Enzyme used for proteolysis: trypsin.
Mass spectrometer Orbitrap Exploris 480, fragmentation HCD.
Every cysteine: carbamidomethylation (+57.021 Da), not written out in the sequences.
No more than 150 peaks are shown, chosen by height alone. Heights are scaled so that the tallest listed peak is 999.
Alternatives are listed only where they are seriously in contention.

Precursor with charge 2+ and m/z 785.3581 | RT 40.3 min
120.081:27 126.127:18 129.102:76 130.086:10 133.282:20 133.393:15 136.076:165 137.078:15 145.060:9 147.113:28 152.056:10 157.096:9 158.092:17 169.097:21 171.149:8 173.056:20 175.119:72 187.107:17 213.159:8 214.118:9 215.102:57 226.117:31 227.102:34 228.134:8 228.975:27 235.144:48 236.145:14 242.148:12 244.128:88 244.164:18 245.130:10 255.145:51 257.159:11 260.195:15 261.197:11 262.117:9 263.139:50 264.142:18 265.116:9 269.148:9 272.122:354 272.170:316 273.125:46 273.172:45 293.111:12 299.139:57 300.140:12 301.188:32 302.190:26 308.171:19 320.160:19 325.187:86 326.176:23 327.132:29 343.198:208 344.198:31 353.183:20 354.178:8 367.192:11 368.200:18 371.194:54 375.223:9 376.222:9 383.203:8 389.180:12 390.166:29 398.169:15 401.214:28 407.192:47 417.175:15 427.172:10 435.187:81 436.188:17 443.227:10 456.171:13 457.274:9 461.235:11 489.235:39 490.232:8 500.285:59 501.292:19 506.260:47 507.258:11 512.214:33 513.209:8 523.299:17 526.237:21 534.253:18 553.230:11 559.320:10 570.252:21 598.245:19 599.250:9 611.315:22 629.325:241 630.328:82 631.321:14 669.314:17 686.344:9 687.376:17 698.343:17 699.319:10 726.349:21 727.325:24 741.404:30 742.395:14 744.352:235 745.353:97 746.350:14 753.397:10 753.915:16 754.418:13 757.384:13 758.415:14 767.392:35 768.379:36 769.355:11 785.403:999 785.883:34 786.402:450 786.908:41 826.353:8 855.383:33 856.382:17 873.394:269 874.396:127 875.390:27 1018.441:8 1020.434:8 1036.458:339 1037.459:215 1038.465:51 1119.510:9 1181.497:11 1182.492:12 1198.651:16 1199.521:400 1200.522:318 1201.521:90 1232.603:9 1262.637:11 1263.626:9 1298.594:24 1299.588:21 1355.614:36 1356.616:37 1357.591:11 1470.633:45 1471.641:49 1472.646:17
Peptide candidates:
- VN(deam)GVYYEDEVEPR: very high, 99%
Elemental formula: C69H100N16O26
Error: +1.4 ppm
Matched intensity: 64%
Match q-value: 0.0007
Annotation: 129.102 = int. GV-CO, 136.076 = immonium Y, 137.078 = immonium Y iso1, 145.060 = int. N(deam)G-CO, 157.096 = int. GV, 158.092 = y1-NH3, 173.056 = int. N(deam)G, 175.119 = y1, 187.107 = a2, 215.102 = b2, 227.102 = int. EP, 235.144 = int. VY-CO, 236.145 = int. VY-CO iso1, 244.128 = a3, 245.130 = a3 iso1, 255.145 = y2-NH3, 263.139 = int. VY, 264.142 = int. VY iso1, 265.116 = int. YE-CO, 272.122 = b3, 272.170 = y2, 273.125 = b3 iso1, 273.172 = y2 iso1, 293.111 = int. YE, 299.139 = int. YY-CO, 300.140 = int. YY-CO iso1, 320.160 = int. GVY, 327.132 = int. YY, 343.198 = a4, 344.198 = a4 iso1, 353.183 = b4-H2O, 371.194 = b4, 383.203 = y3-H2O, 401.214 = y3, 435.187 = int. N(deam)GVY, 436.188 = int. N(deam)GVY iso1, 500.285 = y4, 501.292 = y4 iso1, 506.260 = a5, 507.258 = a5 iso1, 534.253 = b5, 611.315 = y5-H2O, 629.325 = y5, 630.328 = y5 iso1, 726.349 = y6-H2O, 727.325 = y6-NH3, 744.352 = y6, 745.353 = y6 iso1, 826.353 = b7, 855.383 = y7-H2O, 856.382 = y7-H2O iso1, 873.394 = y7, 874.396 = y7 iso1, 1018.441 = y8-H2O, 1036.458 = y8, 1037.459 = y8 iso1, 1038.465 = y8 iso2, 1181.497 = y9-H2O, 1182.492 = y9-NH3, 1199.521 = y9, 1200.522 = y9 iso1, 1201.521 = y9 iso2, 1298.594 = y10, 1299.588 = y10 iso1, 1355.614 = y11, 1356.616 = y11 iso1, 1470.633 = y12, 1471.641 = y12 iso1, 1472.646 = y12 iso2